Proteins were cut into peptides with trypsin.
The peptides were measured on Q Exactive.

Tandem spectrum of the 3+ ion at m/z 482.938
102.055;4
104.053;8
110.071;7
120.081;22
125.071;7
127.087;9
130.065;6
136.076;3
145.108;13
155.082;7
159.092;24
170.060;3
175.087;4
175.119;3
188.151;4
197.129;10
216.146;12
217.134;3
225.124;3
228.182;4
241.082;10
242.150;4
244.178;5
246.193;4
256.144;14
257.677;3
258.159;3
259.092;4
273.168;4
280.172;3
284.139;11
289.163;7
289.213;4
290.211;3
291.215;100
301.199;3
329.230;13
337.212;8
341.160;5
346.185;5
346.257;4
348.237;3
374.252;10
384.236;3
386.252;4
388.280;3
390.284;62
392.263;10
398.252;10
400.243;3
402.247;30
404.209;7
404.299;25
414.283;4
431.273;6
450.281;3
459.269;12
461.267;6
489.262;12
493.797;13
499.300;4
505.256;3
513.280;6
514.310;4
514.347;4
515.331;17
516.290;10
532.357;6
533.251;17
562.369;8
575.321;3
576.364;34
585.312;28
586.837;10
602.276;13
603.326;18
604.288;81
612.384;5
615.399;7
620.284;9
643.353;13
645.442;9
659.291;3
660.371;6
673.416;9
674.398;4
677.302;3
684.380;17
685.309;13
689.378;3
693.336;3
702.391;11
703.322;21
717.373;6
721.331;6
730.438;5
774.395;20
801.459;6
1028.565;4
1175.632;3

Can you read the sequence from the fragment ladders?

The precursor is at m/z 482.938, its charge is 3+, and its neutral mass is 1445.792 Da.

y ions, from the C-terminus, starting at water plus a proton (19.018):
y1 291.215: +272.197 = K(+144.10)
y2 390.284: +99.069 = V
y3 576.364: +186.080 = W
y4 673.416: +97.052 = P
y5 730.438: +57.022 = G
Step from the final y ion to the whole peptide (MH+): 716.36 = an unresolved gap

b series | from N-terminus | start H+ (1.007):
b1 216.146: +215.139 = A with the terminal +144.10
b2 329.230: +113.084 = L/I
b3 489.262: +160.032 = C(+57.02)
b4 604.288: +115.026 = D
b5 717.373: +113.085 = L/I
b6 774.395: +57.022 = G

We match the spectrum to [+144.1021]-ALC[+57.0215]DLGPWVK[+144.1021], calculated mass 1445.794 Da. Caveat: nothing in these steps tells L from I.

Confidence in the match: 0.99
Peak labels:
145.11,whole tag
159.09,imm. W
188.15,a1
216.15,b1
280.17,y3-NH3 2+
291.22,y1
329.23,b2
337.21,y4 2+
341.16,internal GPW
390.28,y2
461.27,a3
489.26,b3
576.36,y3
604.29,b4
673.42,y4
689.38,a5
717.37,b5
730.44,y5
774.40,b6